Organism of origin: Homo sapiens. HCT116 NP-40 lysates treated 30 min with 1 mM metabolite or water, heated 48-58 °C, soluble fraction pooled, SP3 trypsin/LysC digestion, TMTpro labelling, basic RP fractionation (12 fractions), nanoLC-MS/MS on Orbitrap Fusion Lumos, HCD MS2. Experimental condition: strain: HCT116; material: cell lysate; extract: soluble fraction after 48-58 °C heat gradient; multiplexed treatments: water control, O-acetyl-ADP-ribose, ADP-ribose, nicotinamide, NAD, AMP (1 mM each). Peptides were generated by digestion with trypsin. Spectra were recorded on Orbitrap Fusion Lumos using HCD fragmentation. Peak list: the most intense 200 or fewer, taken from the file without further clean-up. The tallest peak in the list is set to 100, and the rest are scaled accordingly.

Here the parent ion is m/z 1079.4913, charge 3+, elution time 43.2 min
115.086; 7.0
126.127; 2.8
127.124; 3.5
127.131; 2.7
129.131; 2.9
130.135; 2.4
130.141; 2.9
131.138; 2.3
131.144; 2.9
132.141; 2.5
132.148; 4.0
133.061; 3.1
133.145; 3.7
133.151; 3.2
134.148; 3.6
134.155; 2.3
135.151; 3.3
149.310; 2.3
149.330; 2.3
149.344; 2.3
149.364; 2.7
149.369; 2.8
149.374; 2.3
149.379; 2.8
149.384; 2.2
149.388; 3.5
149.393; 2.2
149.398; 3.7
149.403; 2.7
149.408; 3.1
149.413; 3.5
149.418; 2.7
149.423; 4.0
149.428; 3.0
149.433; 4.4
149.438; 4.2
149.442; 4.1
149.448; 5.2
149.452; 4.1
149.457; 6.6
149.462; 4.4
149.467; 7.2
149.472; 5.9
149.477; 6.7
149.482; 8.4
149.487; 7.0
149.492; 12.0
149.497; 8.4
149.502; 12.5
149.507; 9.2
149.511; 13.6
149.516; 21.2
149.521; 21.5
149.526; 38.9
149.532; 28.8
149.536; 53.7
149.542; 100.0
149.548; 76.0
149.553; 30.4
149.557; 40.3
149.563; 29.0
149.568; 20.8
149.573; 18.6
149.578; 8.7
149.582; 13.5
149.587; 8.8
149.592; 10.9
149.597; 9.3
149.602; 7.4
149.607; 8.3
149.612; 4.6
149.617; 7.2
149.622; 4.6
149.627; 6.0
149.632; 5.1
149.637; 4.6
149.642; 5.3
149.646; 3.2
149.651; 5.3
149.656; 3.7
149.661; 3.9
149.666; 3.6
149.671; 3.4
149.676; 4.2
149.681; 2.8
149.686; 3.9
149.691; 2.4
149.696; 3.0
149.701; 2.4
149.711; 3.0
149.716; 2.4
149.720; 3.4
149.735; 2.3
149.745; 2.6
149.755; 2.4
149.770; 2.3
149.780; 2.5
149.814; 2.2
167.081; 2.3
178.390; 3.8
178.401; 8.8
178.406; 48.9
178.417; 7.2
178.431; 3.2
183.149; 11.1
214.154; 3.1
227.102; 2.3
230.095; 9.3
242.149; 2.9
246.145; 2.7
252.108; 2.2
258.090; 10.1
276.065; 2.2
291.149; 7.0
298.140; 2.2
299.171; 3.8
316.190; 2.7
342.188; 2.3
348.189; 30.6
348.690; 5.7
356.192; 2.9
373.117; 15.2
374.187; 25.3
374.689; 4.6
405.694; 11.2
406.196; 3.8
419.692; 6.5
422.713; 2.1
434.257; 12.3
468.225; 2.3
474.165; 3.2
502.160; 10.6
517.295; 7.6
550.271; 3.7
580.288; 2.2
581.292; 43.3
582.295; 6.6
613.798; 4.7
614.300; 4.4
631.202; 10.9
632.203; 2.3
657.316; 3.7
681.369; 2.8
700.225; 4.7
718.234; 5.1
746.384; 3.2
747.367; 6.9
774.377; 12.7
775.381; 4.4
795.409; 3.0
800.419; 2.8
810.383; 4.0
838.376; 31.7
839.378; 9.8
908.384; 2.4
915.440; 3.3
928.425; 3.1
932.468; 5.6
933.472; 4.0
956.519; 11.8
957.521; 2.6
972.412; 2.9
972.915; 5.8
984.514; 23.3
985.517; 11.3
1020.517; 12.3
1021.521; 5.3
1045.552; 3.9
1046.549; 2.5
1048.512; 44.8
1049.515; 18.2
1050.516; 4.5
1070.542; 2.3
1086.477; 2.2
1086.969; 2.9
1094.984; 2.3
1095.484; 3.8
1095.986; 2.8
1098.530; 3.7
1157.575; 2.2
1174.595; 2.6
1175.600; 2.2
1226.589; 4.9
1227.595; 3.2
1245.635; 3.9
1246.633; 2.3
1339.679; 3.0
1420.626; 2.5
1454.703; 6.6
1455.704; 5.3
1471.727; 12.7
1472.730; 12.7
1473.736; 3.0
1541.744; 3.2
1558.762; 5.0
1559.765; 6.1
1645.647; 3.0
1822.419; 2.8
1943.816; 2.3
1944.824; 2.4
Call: [+304.2071]-EM[+15.9949]PC[+57.0215]PLPC[+57.0215]DEESPEAELHNHGIQIN (confidence 90%)
Modified residues: a TMTpro tag on the N-terminus, oxidation on M2, carbamidomethylation on C4 and carbamidomethylation on C8
Theoretical neutral mass: 3235.4545 Da
Error: -0.7 ppm
Intensity explained: 26%
Bond coverage: 14 of 24
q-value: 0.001
Taxon: Homo sapiens
Measured neutral mass: 3235.452 Da
Ions assigned: y2 246.15 | y6 681.37 | y7 795.41 | y8 932.47 | y9 1045.55 | y10 1174.60 | y11 1245.64 | y13 1471.73 | y14 1558.76 | y19++ 1094.98 | b1 434.26 | b2 581.29 | b4 838.38 | b6 1048.51 | b9 1420.63 | y3-H2O 356.19 | y8-NH3 915.44 | y10-NH3 1157.58 | y13-NH3 1454.70 | y14-NH3 1541.74 | y19-NH3++ 1086.48 | b2-CH4SO 517.30 | b4-CH4SO 774.38 | b6-CH4SO 984.51 | a4 810.38 | a6 1020.52 | reporter 126.13 | reporter 127.12 | reporter 127.13 | reporter 129.13 | reporter 130.14 | reporter 130.14 | reporter 131.14 | reporter 131.14 | reporter 132.14 | reporter 132.15 | reporter 133.15 | reporter 133.15 | reporter 134.15 | reporter 134.16 | reporter 135.15 | b2 isotope 582.30 | b4-CH4SO isotope 775.38 | b4 isotope 839.38 | y8 isotope 933.47 | b6-CH4SO isotope 985.52 | a6 isotope 1021.52 | y9 isotope 1046.55 | b6 isotope 1049.52 | b6 2nd isotope 1050.52 | y19-NH3++ isotope 1086.97 | y19++ isotope 1095.48 | y19++ 2nd isotope 1095.99 | y10 isotope 1175.60 | y11 isotope 1246.63 | y13-NH3 isotope 1455.70 | y13 isotope 1472.73 | y13 2nd isotope 1473.74 | y14 isotope 1559.77